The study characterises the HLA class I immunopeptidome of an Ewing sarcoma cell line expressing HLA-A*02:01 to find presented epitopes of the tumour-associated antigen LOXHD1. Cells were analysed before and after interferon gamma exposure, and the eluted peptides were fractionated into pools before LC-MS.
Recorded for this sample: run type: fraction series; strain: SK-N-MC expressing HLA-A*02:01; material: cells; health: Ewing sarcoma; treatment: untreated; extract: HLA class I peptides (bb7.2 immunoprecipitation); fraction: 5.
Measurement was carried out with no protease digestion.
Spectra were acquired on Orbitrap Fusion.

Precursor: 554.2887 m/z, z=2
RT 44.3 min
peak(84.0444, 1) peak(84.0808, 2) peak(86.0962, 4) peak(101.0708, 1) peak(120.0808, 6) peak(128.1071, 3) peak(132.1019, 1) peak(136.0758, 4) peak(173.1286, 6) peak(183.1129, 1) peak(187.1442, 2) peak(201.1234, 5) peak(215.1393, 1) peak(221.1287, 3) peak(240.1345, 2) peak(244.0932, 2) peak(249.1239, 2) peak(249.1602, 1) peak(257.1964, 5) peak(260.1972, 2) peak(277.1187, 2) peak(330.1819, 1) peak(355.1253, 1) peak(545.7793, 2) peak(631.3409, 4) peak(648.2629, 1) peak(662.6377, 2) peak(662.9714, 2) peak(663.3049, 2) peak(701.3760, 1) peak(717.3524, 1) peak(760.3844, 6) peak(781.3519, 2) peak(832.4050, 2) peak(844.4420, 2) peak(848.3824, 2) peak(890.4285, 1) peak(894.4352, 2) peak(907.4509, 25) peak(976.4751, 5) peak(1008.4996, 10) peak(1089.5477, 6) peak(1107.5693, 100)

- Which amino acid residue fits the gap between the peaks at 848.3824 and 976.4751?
  The match is lysine (K): gap 128.0927, residue mass 128.0950.

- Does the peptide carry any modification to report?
  No, nothing to report.

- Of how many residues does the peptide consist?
  9 residues in total.

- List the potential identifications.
  VTFEDQQKI, probability 0.99

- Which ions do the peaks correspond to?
  1107.57 = precursor | 907.45 = y7 | 1008.50 = y8 | 120.08 = F immonium | 760.38 = y6 | 173.13 = a2 | 201.12 = b2 | 976.48 = b8 | 631.34 = y5 | 86.10 = L/I immonium | 260.20 = y2 | 848.38 = b7 | 545.78 = precursor-17^2+ | 84.08 = K-17 immonium | 330.18 = b3-18 | 101.07 = Q immonium | 890.43 = y7-17 | 84.04 = E-18 immonium | 183.11 = b2-18 | 132.10 = y1

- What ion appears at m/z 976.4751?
  What appears at m/z 976.4751 is b8, namely the first 8 residues (VTFEDQQK), charge 1+.

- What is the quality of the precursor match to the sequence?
  theoretical_mz=554.2877; error=+1.9 ppm.